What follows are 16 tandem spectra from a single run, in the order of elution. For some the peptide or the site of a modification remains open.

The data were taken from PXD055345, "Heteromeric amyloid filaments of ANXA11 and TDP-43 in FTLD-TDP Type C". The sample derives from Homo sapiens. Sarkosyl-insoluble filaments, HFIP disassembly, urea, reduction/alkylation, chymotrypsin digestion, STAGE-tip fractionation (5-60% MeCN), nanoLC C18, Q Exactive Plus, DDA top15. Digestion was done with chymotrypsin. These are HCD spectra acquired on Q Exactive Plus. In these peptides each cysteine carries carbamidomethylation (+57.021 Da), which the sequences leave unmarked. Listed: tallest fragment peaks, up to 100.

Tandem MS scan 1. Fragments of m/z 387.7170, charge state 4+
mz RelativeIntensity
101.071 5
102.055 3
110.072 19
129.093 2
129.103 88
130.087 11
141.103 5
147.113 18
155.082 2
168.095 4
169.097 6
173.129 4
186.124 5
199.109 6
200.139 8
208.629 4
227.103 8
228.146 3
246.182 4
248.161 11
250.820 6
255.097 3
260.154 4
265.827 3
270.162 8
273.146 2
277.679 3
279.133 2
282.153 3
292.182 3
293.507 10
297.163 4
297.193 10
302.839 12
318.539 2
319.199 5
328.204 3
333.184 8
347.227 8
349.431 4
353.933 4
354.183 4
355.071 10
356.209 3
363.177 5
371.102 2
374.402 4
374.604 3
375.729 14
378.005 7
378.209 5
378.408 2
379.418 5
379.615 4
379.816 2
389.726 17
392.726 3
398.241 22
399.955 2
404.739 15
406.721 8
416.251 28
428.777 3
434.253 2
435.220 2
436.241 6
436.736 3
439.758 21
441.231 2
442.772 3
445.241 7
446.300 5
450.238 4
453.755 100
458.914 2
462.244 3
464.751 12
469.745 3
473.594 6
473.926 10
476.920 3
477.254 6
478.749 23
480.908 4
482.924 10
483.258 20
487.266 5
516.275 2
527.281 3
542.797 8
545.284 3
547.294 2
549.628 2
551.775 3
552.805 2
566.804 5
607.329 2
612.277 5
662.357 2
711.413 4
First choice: unassigned
Neutral mass: 1546.839 Da

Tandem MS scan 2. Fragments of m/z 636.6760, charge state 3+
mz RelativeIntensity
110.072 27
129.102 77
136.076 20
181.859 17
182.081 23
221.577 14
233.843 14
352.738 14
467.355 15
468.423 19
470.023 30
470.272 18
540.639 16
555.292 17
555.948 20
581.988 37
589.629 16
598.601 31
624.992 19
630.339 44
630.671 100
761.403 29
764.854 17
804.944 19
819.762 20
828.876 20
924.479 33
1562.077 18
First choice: not identified
Neutral mass: 1907.006 Da

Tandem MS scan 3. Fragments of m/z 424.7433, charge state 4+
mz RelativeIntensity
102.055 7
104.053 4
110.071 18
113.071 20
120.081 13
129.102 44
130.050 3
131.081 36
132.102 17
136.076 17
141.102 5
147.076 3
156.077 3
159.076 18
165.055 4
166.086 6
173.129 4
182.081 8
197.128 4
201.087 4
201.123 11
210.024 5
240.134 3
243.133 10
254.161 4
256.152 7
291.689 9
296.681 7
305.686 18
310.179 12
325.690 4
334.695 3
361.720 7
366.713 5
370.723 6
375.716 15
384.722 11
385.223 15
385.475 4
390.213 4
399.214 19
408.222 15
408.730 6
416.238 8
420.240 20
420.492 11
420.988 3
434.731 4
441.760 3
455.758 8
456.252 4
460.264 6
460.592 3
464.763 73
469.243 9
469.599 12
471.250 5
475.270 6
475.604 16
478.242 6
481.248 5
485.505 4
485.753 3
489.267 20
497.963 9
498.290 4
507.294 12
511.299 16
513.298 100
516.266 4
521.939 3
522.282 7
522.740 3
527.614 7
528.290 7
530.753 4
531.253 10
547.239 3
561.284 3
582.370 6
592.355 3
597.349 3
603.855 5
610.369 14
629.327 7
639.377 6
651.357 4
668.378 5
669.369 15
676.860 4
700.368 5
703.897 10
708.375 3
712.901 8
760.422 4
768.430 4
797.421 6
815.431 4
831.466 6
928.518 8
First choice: GTPREKVPAGRSKAEL - fairly confident, 90%
PTMs: none
Elemental formula: C72H126N24O23
Matched intensity: 45%
From protein: Translation initiation factor eIF2B subunit delta (EIF2B4, Q9UI10)
Position in protein: 85-100
Neutral mass: 1694.944 Da
What each peak is: {"513.298": "y14 3+", "464.763": "y9 2+", "131.081": "a2", "420.240": "p-H2O 4+", "159.076": "b2", "132.102": "y1", "511.299": "internal PREK", "669.369": "b6", "385.223": "y14 4+", "375.716": "b7-H2O 2+", "610.369": "internal PREKV", "310.179": "y9 3+", "384.722": "b7 2+", "420.492": "p-H2O 4+ isotope", "243.133": "y2-H2O", "455.758": "y9-H2O 2+", "416.238": "y8 2+", "928.518": "y9", "102.055": "immonium E", "831.466": "y8", "456.252": "y9-NH3 2+", "651.357": "b6-H2O", "760.422": "y7", "768.430": "b7", "385.475": "y14 4+ isotope", "597.349": "internal PAGRSK"}

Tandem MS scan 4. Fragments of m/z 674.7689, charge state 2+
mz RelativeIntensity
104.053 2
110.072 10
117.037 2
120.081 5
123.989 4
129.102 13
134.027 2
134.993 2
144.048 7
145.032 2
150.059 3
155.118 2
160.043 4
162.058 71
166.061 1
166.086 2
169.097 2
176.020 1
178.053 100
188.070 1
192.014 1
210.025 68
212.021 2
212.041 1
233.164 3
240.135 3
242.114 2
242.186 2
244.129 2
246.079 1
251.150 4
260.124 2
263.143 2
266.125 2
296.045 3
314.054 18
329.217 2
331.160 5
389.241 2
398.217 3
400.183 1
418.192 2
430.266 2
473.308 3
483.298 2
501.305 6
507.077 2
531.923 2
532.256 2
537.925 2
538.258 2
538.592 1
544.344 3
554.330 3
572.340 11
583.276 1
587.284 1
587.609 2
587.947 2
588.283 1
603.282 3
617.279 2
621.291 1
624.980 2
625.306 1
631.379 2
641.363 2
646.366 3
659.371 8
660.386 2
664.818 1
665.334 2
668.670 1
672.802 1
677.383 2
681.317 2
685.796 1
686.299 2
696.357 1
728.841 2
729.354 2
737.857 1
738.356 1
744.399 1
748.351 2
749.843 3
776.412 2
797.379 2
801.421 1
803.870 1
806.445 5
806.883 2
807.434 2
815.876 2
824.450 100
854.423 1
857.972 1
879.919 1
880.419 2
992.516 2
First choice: no reliable match
Neutral mass: 1347.523 Da

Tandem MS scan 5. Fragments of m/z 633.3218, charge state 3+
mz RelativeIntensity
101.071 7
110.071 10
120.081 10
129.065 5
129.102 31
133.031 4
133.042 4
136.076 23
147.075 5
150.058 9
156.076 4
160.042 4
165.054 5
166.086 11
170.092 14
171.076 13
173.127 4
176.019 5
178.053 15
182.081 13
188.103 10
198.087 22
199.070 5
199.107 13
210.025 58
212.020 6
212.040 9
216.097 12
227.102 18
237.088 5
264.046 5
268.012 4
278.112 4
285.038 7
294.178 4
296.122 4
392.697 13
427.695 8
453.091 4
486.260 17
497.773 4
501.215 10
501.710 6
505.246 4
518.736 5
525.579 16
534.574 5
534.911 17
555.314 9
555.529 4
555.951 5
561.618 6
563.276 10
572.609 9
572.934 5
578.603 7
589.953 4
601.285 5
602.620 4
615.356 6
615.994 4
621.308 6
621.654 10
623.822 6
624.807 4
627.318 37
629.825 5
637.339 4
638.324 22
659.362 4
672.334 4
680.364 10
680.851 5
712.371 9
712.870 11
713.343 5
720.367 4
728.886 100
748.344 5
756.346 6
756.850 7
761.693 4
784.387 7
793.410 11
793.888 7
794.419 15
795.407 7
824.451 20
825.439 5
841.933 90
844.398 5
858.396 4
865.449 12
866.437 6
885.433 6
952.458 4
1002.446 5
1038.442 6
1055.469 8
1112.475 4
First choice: QSPEPSYGPARPRQQSL - fairly confident, 90%
PTMs: none
Elemental formula: C81H128N26O27
Matched intensity: 35%
From protein: Ras/Rap GTPase-activating protein SynGAP (SYNGAP1, Q96PV0)
Position in protein: 1093-1109
Neutral mass: 1896.944 Da
What each peak is: {"728.886": "y13 2+", "841.933": "y15 2+", "627.318": "p-H2O 3+", "136.076": "immonium Y", "198.087": "b2-H2O", "216.097": "b2", "793.410": "y14 2+", "712.870": "b13 2+ isotope", "680.364": "y12 2+", "188.103": "a2", "555.314": "y10 2+", "712.371": "b13 2+", "101.071": "a1", "199.070": "b2-NH3", "296.122": "b3-NH3", "720.367": "y13-NH3 2+"}

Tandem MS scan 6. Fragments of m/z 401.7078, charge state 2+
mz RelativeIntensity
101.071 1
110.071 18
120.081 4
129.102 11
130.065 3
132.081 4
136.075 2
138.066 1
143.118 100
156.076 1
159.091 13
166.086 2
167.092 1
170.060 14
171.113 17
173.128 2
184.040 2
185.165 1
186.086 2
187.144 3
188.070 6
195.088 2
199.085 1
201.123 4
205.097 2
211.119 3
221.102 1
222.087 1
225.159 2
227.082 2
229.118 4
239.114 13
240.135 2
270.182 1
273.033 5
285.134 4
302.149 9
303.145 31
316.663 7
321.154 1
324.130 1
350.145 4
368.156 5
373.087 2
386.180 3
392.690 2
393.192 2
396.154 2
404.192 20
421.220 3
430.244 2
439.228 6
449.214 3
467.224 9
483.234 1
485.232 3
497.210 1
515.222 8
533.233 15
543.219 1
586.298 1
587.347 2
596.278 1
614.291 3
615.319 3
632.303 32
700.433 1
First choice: no peptide assigned
Neutral mass: 801.401 Da

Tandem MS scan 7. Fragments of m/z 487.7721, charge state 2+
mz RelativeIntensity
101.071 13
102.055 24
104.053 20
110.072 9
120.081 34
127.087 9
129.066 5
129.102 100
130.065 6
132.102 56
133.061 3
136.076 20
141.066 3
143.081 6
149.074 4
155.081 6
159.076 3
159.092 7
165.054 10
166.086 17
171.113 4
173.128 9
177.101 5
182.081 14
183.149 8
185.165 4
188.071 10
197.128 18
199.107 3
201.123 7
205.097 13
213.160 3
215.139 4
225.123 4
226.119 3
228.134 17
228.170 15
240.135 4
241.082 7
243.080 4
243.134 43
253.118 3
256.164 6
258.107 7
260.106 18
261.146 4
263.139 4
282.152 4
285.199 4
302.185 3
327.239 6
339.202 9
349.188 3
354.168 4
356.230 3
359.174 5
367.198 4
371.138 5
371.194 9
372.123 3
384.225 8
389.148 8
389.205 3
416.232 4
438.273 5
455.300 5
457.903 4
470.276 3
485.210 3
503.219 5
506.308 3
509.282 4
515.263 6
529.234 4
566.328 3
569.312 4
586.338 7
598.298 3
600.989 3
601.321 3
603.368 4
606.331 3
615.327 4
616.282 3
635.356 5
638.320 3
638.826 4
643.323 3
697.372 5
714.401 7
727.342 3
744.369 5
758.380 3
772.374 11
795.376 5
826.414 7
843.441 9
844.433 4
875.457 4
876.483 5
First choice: VKVQMQEL - confident, 99%
PTMs: none
Elemental formula: C42H75N11O13S
Matched intensity: 32%
From protein: Dystonin (DST, Q03001)
Position in protein: 6892-6899
Neutral mass: 973.530 Da
What each peak is: {"132.102": "y1", "243.134": "y2-H2O", "102.055": "immonium E", "104.053": "immonium M", "228.170": "b2", "101.071": "immonium Q", "371.194": "y3-H2O", "843.441": "b7", "389.148": "internal MQE", "826.414": "b7-NH3", "586.338": "b5", "714.401": "b6", "327.239": "b3", "438.273": "b4-NH3", "371.138": "internal MQE-H2O", "455.300": "b4", "359.174": "internal VQM", "697.372": "b6-NH3", "503.219": "y4-NH3", "875.457": "y7", "569.312": "b5-NH3", "261.146": "y2", "356.230": "internal KVQ", "349.188": "b6-NH3 2+", "389.205": "y3"}

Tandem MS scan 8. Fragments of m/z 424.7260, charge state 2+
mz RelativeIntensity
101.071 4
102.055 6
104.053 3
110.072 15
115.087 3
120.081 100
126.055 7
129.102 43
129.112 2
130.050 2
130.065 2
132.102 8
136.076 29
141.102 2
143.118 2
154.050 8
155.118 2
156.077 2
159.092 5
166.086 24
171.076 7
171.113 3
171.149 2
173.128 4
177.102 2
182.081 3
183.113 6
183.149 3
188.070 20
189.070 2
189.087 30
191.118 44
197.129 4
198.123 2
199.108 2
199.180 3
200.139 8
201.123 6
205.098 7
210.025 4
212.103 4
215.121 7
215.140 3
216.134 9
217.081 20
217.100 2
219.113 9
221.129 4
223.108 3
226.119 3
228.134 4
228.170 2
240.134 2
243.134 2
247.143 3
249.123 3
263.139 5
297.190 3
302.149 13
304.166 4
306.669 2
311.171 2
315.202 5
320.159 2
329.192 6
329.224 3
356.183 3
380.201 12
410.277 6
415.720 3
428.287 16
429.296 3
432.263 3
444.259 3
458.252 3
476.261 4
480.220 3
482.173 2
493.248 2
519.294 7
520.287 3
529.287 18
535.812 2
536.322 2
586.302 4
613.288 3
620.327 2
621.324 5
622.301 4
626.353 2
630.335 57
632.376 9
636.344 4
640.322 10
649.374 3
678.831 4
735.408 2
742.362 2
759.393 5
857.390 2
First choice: AFTARPW - fairly confident, 85%
PTMs: none
Elemental formula: C41H57N11O9
Matched intensity: 38%
From protein: NADH-ubiquinone oxidoreductase 75 kDa subunit, mitochondrial (NDUFS1, P28331)
Position in protein: 237-243
Neutral mass: 847.437 Da
What each peak is: {"120.081": "immonium F", "630.335": "y5", "191.118": "a2", "529.287": "y4", "302.149": "y2", "380.201": "y6-H2O 2+", "219.113": "b2", "205.098": "y1", "329.192": "internal TAR", "159.092": "immonium W", "759.393": "y6-H2O", "476.261": "internal FTAR", "458.252": "y3", "415.720": "p-H2O 2+", "129.112": "immonium R", "320.159": "b3", "306.669": "y5-H2O 2+"}

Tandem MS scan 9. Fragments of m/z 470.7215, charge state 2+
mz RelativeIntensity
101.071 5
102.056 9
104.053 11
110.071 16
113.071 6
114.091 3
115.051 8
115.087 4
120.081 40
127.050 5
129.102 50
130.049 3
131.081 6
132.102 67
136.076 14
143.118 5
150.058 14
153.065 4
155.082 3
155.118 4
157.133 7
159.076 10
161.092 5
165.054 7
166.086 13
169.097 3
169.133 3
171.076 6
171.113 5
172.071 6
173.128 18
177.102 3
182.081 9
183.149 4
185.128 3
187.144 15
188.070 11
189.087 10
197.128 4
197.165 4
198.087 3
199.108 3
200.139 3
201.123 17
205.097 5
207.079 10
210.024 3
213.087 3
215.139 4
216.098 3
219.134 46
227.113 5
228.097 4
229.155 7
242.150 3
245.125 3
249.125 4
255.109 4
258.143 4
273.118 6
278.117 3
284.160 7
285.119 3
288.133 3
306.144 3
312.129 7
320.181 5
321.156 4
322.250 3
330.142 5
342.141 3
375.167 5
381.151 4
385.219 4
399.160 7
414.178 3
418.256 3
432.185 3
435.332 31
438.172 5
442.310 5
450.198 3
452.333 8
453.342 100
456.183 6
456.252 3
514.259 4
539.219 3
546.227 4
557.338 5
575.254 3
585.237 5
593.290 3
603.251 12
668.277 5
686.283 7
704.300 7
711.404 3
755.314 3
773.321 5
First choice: GGGTGSGFTSL - confident, 98%
PTMs: none
Elemental formula: C39H61N11O16
Matched intensity: 31%
Neutral mass: 939.428 Da
What each peak is: {"132.102": "y1", "219.134": "y2", "120.081": "immonium F", "201.123": "y2-H2O", "603.251": "b8-H2O", "115.051": "b2", "704.300": "b9-H2O", "399.160": "b6-H2O", "312.129": "b5-H2O", "172.071": "b3", "456.183": "b7-H2O", "273.118": "b4", "320.181": "y3", "330.142": "b5", "255.109": "b4-H2O", "593.290": "y6-H2O", "216.098": "internal GGT", "198.087": "internal GGT-H2O", "114.091": "y1-H2O", "288.133": "internal GFT-H2O", "245.125": "a4", "306.144": "internal GFT"}

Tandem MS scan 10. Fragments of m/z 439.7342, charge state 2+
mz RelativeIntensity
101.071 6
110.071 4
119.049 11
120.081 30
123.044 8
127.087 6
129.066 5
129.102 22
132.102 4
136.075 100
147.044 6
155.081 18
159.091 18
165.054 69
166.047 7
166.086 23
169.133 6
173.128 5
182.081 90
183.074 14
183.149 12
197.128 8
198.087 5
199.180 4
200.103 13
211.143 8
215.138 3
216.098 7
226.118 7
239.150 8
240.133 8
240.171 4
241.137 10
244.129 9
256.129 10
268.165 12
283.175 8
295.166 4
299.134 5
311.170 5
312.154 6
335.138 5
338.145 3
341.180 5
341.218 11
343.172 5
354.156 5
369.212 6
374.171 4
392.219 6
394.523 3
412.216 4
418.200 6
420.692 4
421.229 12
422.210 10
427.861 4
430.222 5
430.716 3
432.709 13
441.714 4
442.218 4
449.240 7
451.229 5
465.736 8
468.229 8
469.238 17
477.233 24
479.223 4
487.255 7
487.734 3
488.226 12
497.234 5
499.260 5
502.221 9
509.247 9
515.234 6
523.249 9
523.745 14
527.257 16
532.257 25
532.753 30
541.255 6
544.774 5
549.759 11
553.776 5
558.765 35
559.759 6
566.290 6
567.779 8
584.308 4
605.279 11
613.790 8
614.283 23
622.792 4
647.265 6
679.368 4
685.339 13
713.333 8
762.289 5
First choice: AGSITGPLY - confident, 98%
PTMs: none
Elemental formula: C40H63N9O13
Matched intensity: 27%
From protein: Neurofilament medium polypeptide (NEFM, P07197)
Position in protein: 416-424
Neutral mass: 877.454 Da
What each peak is: {"136.075": "immonium Y", "182.081": "y1", "469.238": "b6-H2O", "268.165": "internal GPL", "256.129": "internal TGP", "449.240": "y4", "216.098": "b3", "487.255": "b6", "392.219": "y3", "369.212": "internal ITGP", "566.290": "b7-H2O", "101.071": "a2", "129.066": "b2", "311.170": "b4-H2O", "198.087": "b3-H2O", "295.166": "y2", "412.216": "b5-H2O", "584.308": "b7", "679.368": "b8-H2O"}

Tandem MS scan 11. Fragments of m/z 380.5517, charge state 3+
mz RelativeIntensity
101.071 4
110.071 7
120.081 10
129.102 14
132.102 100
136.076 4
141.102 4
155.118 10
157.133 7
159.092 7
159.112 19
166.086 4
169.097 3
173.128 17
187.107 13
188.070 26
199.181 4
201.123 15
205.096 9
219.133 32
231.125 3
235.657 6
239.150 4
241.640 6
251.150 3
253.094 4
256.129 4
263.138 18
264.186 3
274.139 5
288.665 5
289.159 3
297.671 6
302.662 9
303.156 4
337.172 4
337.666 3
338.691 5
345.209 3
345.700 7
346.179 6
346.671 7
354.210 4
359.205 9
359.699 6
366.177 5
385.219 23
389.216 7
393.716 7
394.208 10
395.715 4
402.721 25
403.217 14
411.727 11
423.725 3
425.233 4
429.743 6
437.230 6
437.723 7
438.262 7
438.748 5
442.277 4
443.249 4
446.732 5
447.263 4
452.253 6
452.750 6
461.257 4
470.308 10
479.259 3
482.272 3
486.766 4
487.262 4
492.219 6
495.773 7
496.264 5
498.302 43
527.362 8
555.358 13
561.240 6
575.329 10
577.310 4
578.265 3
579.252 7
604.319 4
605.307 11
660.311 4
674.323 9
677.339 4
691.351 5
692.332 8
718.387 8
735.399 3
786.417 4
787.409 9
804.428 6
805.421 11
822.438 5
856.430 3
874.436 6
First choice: QKDHLLSVSL - leaning, 80%
Neutral mass: 1138.633 Da
What each peak is: {"132.102": "y1", "219.133": "y2", "402.721": "b7-H2O 2+", "201.123": "y2-H2O", "403.217": "b7-NH3 2+", "805.421": "b7-NH3", "605.307": "b5-NH3", "411.727": "b7 2+", "120.081": "b2-H2O 2+", "359.205": "b6-H2O 2+", "302.662": "b5-H2O 2+", "718.387": "b6-NH3", "495.773": "b9-H2O 2+", "110.071": "immonium H", "452.750": "b8-NH3 2+", "804.428": "b7-H2O", "452.253": "b8-H2O 2+", "492.219": "b4-NH3", "359.699": "b6-NH3 2+", "274.139": "internal SVS", "366.177": "internal DHL", "822.438": "b7", "496.264": "b9-NH3 2+", "461.257": "b8 2+", "604.319": "b5-H2O", "256.129": "internal SVS-H2O", "303.156": "b5-NH3 2+", "239.150": "b2-H2O", "101.071": "a1", "479.259": "internal DHLL"}

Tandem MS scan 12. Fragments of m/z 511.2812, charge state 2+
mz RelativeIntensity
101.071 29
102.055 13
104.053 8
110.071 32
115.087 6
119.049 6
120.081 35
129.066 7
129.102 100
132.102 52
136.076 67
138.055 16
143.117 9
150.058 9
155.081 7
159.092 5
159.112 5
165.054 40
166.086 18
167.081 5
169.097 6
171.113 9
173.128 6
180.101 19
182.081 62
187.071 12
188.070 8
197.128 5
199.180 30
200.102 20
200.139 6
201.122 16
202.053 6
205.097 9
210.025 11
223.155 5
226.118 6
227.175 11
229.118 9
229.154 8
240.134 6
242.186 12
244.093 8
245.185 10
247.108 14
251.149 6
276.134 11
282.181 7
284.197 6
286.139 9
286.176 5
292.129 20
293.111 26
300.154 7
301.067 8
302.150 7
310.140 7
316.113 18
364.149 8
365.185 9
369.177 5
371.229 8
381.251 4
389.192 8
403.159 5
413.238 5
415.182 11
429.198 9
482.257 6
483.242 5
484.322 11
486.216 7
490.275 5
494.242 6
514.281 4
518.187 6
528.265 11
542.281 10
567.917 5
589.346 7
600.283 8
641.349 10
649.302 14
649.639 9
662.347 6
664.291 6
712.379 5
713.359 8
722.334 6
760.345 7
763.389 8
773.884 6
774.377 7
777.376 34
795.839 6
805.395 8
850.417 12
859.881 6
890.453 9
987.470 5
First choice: LKEYQDLL - leaning, 70%
Neutral mass: 1020.548 Da
What each peak is: {"136.076": "immonium Y", "132.102": "y1", "777.376": "b6", "101.071": "immonium Q", "102.055": "immonium E", "242.186": "b2", "227.175": "y2-H2O", "245.185": "y2", "890.453": "b7", "371.229": "b3", "389.192": "b6 2+", "760.345": "b6-NH3", "662.347": "b5"}

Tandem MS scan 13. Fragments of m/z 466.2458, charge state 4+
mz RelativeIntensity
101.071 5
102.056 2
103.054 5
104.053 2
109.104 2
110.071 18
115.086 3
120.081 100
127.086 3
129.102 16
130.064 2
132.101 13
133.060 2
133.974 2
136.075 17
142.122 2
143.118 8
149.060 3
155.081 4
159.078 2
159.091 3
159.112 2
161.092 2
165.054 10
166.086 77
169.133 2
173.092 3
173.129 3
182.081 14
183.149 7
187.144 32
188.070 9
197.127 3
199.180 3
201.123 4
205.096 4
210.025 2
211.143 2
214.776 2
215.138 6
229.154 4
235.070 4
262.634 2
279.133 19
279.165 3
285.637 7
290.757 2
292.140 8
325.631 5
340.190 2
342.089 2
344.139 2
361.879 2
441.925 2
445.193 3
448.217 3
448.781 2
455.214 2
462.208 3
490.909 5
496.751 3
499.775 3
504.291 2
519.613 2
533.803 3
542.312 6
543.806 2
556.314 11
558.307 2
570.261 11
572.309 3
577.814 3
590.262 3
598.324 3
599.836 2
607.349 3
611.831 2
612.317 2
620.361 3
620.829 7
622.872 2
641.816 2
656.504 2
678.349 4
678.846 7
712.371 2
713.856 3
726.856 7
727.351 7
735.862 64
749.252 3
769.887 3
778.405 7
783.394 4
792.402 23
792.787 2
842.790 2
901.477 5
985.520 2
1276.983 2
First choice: STGKRKENPIEDDLIF - fairly confident, 95%
PTMs: none
Elemental formula: C81H132N22O28
Matched intensity: 49%
From protein: Tripartite motif-containing protein 2 (TRIM2, Q9C040)
Position in protein: 459-474
Neutral mass: 1860.954 Da
What each peak is: {"120.081": "immonium F", "166.086": "y1", "735.862": "b13 2+", "792.402": "b14 2+", "556.314": "b10 2+", "727.351": "b13-NH3 2+", "726.856": "b13-H2O 2+", "183.149": "internal PI-CO", "620.829": "b11 2+", "678.846": "b12 2+ isotope", "901.477": "b8", "490.909": "b13 3+", "678.349": "b12 2+", "783.394": "b14-H2O 2+", "499.775": "b9 2+", "211.143": "internal PI", "455.214": "internal PIED", "102.056": "immonium E", "612.317": "b11-NH3 2+", "611.831": "b11-H2O 2+", "159.078": "internal TG", "161.092": "a2"}

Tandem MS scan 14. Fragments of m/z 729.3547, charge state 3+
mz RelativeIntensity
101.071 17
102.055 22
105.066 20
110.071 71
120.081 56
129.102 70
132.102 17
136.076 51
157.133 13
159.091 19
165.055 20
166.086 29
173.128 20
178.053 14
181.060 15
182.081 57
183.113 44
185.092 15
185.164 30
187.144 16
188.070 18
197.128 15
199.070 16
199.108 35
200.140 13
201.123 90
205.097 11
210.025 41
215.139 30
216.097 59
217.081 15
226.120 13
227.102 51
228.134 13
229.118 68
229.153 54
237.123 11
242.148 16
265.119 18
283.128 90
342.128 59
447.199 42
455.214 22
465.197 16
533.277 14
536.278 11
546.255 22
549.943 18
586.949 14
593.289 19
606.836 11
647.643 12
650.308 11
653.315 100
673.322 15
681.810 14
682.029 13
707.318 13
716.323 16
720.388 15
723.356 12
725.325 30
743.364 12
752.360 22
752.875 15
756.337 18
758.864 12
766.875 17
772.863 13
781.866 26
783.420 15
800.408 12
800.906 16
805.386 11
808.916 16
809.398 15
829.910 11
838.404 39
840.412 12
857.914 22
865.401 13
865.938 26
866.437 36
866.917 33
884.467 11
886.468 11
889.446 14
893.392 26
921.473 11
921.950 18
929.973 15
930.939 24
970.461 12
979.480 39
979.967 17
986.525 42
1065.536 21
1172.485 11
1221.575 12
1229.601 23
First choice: LDPEDISVDHPDEKSIITY - fairly confident, 90%
PTMs: none
Elemental formula: C96H148N22O36
Matched intensity: 38%
From protein: Spectrin beta chain, non-erythrocytic 1 (SPTBN1, Q01082)
Position in protein: 251-269
Neutral mass: 2185.042 Da
What each peak is: {"653.315": "y17 3+", "283.128": "y2", "201.123": "a2", "110.071": "immonium H", "229.118": "b2", "342.128": "internal DPE", "182.081": "y1", "136.076": "immonium Y", "979.480": "y17 2+", "866.437": "y15 2+", "930.939": "y16 2+", "857.914": "y15-NH3 2+", "102.055": "immonium E", "455.214": "b4", "752.360": "y13 2+", "1065.536": "y9", "593.289": "y10-NH3 2+", "265.119": "y2-H2O", "921.950": "y16-H2O 2+", "800.906": "y14-NH3 2+ isotope", "808.916": "y14 2+", "533.277": "y9 2+", "970.461": "y17-H2O 2+", "743.364": "y13-H2O 2+", "723.356": "p-H2O 3+", "800.408": "y14-NH3 2+", "650.308": "y11-H2O 2+"}

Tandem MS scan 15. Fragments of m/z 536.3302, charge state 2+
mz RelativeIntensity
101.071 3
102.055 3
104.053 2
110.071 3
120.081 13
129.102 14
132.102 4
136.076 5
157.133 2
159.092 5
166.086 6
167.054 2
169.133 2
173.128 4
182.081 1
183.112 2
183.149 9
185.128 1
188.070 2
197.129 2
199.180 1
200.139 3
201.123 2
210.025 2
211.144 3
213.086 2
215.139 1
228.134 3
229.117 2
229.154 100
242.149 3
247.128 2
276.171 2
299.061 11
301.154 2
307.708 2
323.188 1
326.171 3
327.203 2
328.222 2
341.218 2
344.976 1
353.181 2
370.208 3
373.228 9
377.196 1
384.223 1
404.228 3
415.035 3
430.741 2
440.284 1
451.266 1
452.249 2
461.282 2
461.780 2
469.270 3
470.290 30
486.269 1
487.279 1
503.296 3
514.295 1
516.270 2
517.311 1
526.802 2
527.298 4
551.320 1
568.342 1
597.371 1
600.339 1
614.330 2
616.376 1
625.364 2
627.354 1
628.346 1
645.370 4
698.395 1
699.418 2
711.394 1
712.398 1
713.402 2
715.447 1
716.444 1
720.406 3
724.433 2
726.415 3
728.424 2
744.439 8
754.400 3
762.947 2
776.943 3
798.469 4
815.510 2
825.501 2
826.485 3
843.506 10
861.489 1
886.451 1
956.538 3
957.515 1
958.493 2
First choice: FKQLQVVPL - confident, 98%
PTMs: none
Elemental formula: C52H86N12O12
Matched intensity: 44%
Neutral mass: 1070.646 Da
What each peak is: {"229.154": "y2", "120.081": "immonium F", "843.506": "b7", "744.439": "b6", "132.102": "y1", "645.370": "b5", "211.144": "y2-H2O", "101.071": "immonium Q", "826.485": "b7-NH3", "370.208": "internal QLQ", "404.228": "b3", "341.218": "internal LQV", "276.171": "b2", "461.780": "b8-H2O 2+", "825.501": "b7-H2O", "328.222": "y3", "815.510": "a7", "327.203": "internal QVV", "716.444": "a6", "440.284": "internal LQVV", "517.311": "b4", "628.346": "b5-NH3", "323.188": "b5 2+", "627.354": "b5-H2O"}

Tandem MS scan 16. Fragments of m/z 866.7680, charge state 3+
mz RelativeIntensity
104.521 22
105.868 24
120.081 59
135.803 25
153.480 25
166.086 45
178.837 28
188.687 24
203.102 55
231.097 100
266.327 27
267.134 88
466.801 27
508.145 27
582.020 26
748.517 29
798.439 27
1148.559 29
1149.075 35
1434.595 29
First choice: no confident match
Neutral mass: 2597.282 Da